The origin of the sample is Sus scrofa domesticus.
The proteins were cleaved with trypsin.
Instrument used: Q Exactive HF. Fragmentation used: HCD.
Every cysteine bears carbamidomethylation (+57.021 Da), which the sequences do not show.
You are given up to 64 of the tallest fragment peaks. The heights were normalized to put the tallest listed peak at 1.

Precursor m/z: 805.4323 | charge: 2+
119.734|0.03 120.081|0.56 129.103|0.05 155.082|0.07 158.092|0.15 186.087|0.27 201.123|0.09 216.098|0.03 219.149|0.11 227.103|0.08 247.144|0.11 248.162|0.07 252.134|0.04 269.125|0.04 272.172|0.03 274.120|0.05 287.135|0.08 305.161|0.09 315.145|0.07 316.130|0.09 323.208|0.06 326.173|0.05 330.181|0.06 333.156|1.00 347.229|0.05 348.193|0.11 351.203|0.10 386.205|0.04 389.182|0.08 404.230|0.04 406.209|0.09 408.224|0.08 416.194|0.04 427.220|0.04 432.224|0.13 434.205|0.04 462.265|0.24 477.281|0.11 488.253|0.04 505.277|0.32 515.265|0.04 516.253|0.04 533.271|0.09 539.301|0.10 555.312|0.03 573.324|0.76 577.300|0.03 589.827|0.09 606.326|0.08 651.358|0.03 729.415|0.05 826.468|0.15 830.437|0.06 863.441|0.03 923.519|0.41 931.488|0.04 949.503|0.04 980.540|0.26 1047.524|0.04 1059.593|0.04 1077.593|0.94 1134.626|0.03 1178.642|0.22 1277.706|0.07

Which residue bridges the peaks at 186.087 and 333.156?
The observed gap, 147.069, agrees with the residue mass of phenylalanine (F), 147.068.

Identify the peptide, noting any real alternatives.
NAFVTPGPPGVPEVTK
Posterior probability: 0.99

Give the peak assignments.
Imm-F 120.081 | y1-H2O 129.103 | int PG 155.082 | a2 158.092 | b2 186.087 | int VT 201.123 | int FV-CO 219.149 | int PE 227.103 | int FV 247.144 | y2 248.162 | int PGP 252.134 | a3 305.161 | b3-H2O 315.145 | b3-NH3 316.130 | int VPE 326.173 | int FVT-H2O 330.181 | b3 333.156 | y3 347.229 | int FVT 348.193 | int PPGV 351.203 | a4 404.230 | int PGPPG 406.209 | int PEVT 427.220 | b4 432.224 | y9 2+ 462.265 | a5 505.277 | b5-H2O 515.265 | b5 533.271 | y11 2+ 539.301 | y5-H2O 555.312 | y5 573.324 | int PPGVPE 577.300 | y12 2+ 589.827 | y7 729.415 | y8 826.468 | b9-H2O 863.441 | y9 923.519 | y10 980.540 | y11-H2O 1059.593 | y11 1077.593 | y12 1178.642 | y13 1277.706

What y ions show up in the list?
y2, y3, y5, y7, y8, y9, y10, y11, y12 and y13.

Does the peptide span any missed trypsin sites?
Missed cleavages: none.

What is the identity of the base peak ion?
m/z 333.156 is due to b3, that is, the first 3 residues (NAF), charge 1+.